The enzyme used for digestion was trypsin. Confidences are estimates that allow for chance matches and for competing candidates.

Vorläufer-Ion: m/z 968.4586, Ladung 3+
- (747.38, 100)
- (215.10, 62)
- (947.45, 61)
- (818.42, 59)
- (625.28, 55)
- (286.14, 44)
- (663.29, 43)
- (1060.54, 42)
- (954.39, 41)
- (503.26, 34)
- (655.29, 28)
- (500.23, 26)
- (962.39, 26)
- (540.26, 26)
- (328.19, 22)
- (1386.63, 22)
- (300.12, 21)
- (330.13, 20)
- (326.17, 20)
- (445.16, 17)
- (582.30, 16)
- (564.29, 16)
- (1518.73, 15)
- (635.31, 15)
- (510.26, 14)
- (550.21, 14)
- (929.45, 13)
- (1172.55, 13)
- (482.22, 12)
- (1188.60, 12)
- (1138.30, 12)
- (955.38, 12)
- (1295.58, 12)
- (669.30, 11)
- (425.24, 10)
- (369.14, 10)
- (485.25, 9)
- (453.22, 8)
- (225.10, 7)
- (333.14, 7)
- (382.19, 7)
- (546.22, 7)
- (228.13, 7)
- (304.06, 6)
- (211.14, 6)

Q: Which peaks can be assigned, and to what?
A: [(211.14, "PI internal"), (215.10, "b2"), (225.10, "HS internal"), (228.13, "VQ internal"), (286.14, "IGD internal"), (300.12, "PSD internal"), (326.17, "DPI internal"), (328.19, "b3"), (330.13, "DVD internal"), (382.19, "PFH internal"), (425.24, "PIDV internal"), (445.16, "DVDD internal"), (453.22, "APFH internal"), (482.22, "b5-H2O"), (485.25, "y4-H2O"), (500.23, "b5"), (503.26, "y4"), (510.26, "PSDPI internal"), (540.26, "PIDVD internal"), (582.30, "PFHSL internal"), (625.28, "PSDPID internal"), (655.29, "PIDVDD internal"), (663.29, "b6"), (747.38, "y6"), (818.42, "y7"), (929.45, "y8-H2O"), (947.45, "y8"), (962.39, "b9"), (1060.54, "y9"), (1172.55, "b11"), (1188.60, "y10"), (1386.63, "b13")]

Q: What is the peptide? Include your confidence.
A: DVIGDYPSDPIDVDDVQIEAPFHSLF
Match confidence: 0.99